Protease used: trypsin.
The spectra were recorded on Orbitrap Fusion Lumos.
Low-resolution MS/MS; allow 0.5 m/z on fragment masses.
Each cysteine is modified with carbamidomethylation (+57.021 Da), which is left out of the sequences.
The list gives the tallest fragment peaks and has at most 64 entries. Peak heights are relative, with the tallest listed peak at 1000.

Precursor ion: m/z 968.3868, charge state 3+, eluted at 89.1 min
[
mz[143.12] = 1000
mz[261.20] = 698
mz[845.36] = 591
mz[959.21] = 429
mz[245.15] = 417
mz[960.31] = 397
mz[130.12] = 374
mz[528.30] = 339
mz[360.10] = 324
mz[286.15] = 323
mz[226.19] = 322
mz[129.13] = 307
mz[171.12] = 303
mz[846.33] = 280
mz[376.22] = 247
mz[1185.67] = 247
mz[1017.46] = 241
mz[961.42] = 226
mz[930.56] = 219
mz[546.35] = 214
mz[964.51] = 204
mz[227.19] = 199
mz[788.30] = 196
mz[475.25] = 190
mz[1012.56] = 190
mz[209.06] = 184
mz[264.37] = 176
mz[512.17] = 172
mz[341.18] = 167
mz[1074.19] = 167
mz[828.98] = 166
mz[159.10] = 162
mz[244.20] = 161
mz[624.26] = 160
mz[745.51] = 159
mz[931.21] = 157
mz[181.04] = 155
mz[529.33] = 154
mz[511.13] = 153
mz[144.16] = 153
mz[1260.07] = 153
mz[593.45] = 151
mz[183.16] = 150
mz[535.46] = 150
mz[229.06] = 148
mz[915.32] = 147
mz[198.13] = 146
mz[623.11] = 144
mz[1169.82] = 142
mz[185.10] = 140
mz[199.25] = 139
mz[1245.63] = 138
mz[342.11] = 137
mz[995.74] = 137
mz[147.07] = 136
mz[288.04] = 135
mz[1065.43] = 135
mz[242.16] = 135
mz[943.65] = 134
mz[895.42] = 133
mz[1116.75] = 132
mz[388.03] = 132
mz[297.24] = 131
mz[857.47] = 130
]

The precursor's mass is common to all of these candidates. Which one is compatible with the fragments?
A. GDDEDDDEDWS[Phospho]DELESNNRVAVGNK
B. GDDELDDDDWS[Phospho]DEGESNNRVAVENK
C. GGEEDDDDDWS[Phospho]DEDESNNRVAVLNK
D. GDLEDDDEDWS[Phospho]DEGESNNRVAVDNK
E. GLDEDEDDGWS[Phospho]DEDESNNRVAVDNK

Option: E; peptide: GLDEDEDDGWS[Phospho]DEDESNNRVAVDNK. Matched b and y ions: 8 for A, 5 for B, 3 for C, 11 for D and 13 for E.

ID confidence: secure, 98%
Fragment matches:
ion	m/z
y1-H2O	129.13
y1-NH3	130.12
a2	143.12
y1	147.07
imm(W)	159.10
b2	171.12
y2	261.20
b3	286.15
y3	376.22
y4	475.25
b5-H2O	512.17
y5-H2O	528.30
y5	546.35
y13++	745.51
b15-H3PO4++	845.36
y16-H3PO4++	930.56
y17-H3PO4++	959.21
y9-NH3	1012.56
y18++	1065.43
y19-H3PO4++	1074.19
y11	1245.63